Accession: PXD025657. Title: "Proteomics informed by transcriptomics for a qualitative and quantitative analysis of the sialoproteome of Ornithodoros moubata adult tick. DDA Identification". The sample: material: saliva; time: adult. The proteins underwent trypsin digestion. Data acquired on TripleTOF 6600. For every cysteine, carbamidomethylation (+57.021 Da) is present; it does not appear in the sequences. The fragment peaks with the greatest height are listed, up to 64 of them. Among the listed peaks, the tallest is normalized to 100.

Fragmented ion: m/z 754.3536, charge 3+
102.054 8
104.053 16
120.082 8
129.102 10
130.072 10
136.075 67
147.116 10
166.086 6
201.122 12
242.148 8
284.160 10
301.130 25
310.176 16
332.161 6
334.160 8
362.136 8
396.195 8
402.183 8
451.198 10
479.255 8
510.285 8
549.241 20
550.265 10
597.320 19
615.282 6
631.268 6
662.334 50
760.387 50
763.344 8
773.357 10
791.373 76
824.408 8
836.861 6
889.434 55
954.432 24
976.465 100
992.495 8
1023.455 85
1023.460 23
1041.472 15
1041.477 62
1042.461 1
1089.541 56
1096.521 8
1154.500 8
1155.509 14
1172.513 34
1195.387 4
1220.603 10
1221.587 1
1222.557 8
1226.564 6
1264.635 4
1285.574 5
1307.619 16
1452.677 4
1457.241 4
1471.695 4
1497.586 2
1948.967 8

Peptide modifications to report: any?
No, nothing to report.

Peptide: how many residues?
The peptide is 18 residues long.

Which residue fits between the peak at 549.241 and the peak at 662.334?
The gap is 113.093, which matches leucine or isoleucine (L/I), residue mass 113.084.

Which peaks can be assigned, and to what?
immonium E 102.054, immonium M 104.053, immonium F 120.082, y1-H2O 129.102, immonium Y 136.075, y1 147.116, int. LS 201.122, b2 301.130, y2 310.176, b6++ 396.195, b3 402.183, y4 510.285, b4 549.241, y5 597.320, b5 662.334, y6 760.387, b6-H2O 773.357, b6 791.373, y7 889.434, b7 954.432, y8 976.465, b8-H2O 1023.455, b8 1041.472, y9 1089.541, b9-H2O 1154.500, b9 1172.513, y10 1220.603, b10 1285.574, y11 1307.619, y12-H2O 1452.677

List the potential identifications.
1) HYTFLEYSMLSEYSSLYK, firm, 99%

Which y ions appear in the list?
y1, y2, y4, y5, y6, y7, y8, y9, y10 and y11.

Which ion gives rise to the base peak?
m/z 976.465 is assigned as y8, that is, the last 8 residues (SEYSSLYK), charge 1+.